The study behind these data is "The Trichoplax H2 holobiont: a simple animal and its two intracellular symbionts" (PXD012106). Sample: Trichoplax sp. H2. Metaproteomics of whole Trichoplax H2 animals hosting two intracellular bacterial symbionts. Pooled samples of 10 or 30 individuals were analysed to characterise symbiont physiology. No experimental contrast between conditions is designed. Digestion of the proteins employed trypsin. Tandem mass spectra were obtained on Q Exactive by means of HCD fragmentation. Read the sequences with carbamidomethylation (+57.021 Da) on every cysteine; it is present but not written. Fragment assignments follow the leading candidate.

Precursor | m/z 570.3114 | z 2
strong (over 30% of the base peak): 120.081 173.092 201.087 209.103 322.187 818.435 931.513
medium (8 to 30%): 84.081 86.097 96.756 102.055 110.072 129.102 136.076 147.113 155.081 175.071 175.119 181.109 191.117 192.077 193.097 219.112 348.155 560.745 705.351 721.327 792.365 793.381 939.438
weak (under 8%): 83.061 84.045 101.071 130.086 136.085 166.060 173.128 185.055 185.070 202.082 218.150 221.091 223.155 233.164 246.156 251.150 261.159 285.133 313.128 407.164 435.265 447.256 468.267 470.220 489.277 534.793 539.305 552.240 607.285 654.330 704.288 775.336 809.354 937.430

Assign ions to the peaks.
175.119 (y_1); 489.277 (y_4); 705.351 (y_6); 818.435 (y_7); 931.513 (y_8); 534.793 (y_9++); 209.103 (b_2); 322.187 (b_3); 181.109 (a_2); 84.045 (imm(E-H2O)); 86.097 (imm(L/I)); 101.071 (imm(Q)); 102.055 (imm(E)); 110.072 (imm(H))

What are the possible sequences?
#1 AHILSESQVR (very high, 99%)
Likely co-fragmented peptide: AEFANCGGSVK [z=2] - 147.113 (y_1); 201.087 (b_2); 348.155 (b_3); 447.256 (y_5); 607.285 (y_6); 721.327 (y_7); 792.365 (y_8); 939.438 (y_9)